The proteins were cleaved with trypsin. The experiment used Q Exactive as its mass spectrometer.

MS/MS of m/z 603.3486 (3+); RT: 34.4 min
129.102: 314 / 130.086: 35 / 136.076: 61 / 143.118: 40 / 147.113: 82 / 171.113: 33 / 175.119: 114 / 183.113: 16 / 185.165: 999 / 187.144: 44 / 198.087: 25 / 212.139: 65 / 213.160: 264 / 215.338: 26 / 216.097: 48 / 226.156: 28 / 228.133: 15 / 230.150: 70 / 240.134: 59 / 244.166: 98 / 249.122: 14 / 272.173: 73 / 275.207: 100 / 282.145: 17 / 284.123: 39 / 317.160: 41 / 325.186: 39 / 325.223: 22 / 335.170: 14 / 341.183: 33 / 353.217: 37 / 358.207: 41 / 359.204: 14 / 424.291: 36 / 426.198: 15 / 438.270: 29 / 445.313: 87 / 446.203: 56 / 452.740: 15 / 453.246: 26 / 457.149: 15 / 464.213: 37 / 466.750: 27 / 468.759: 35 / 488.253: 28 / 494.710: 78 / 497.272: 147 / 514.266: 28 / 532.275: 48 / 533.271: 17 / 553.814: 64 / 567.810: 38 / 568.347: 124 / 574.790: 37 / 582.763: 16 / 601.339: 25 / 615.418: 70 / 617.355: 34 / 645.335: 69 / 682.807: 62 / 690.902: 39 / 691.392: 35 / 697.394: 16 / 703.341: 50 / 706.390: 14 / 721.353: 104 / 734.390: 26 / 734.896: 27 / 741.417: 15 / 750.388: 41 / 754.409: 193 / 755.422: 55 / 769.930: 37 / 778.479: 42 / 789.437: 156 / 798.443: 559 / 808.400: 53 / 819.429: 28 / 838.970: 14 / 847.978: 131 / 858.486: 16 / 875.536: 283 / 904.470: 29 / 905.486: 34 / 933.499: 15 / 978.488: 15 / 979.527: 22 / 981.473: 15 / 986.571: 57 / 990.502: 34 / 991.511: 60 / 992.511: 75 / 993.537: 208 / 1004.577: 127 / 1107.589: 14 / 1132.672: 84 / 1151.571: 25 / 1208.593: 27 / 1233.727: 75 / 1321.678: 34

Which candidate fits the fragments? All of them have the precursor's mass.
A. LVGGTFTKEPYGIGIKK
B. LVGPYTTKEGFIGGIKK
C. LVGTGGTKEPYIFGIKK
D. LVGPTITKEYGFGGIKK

LVGGTFTKEPYGIGIKK, choice A.

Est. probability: 0.99
Peaks accounted for:
  147.113 y(1)
  275.207 y(2)
  445.313 y(4)
  615.418 y(6)
  778.479 y(7)
  875.536 y(8)
  438.270 y(8) 2+
  1004.577 y(9)
  1132.672 y(10)
  1233.727 y(11)
  690.902 y(12) 2+
  741.417 y(13) 2+
  769.930 y(14) 2+
  798.443 y(15) 2+
  847.978 y(16) 2+
  213.160 b(2)
  933.499 b(9)
  129.102 y(1)-H2O
  130.086 y(1)-NH3
  986.571 y(9)-H2O
  789.437 y(15)-H2O 2+
  838.970 y(16)-H2O 2+
  185.165 a(2)
  143.118 internal GI-CO
  171.113 internal GI
  198.087 internal GGT-H2O
  212.139 internal TK-H2O
  216.097 internal GGT
  228.133 internal GIG
  230.150 internal TK
  249.122 internal TF
  488.253 internal PYGIG
  136.076 imm(Y)